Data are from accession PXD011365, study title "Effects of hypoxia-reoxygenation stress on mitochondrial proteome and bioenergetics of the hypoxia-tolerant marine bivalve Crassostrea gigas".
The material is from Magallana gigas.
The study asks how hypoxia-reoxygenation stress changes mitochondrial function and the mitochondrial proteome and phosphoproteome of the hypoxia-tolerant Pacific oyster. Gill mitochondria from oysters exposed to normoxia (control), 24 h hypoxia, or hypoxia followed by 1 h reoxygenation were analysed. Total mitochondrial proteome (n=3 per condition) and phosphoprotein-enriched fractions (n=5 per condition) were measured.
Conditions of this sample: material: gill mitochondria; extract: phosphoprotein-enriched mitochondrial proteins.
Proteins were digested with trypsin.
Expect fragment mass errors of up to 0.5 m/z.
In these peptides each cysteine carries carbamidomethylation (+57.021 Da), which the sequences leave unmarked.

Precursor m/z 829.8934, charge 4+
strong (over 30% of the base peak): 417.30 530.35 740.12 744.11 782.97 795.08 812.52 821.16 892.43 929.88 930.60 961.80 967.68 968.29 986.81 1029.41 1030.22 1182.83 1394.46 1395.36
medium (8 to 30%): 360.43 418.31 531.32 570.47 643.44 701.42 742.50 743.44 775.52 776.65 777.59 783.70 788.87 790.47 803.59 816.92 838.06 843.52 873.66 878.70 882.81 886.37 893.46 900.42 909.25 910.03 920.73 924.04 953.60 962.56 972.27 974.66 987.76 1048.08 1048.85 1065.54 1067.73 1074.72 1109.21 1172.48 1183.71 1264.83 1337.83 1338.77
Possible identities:
- SIVDEAPHSSLHGAASDAAMDATEYFLIGQGR - 90%
Calculated monoisotopic mass: 3315.5466 Da | Error: -0.6 ppm | Explained intensity: 50% | Organism: Magallana gigas | Neutral mass: 3315.544 Da
Matched peaks: 892.43 = b_26 3+, 1029.41 = b_30 3+, 968.29 = y_28 3+, 967.68 = b_28 3+, 929.88 = b_27 3+, 417.30 = y_4, 986.81 = b_29 3+, 530.35 = y_5, 1394.46 = b_27 2+, 1182.83 = b_24 2+, 790.47 = y_7, 1337.83 = b_26 2+, 643.44 = y_6, 701.42 = b_14 2+, 909.25 = b_19 2+, 1067.73 = b_22 2+, 974.66 = b_20 2+, 873.66 = b_18 2+, 953.60 = y_8, 360.43 = y_3, 1109.21 = b_23-H2O 2+, 1065.54 = y_9-NH3, 838.06 = b_17 2+, 531.32 = y_5 M+1, 418.31 = y_4 M+1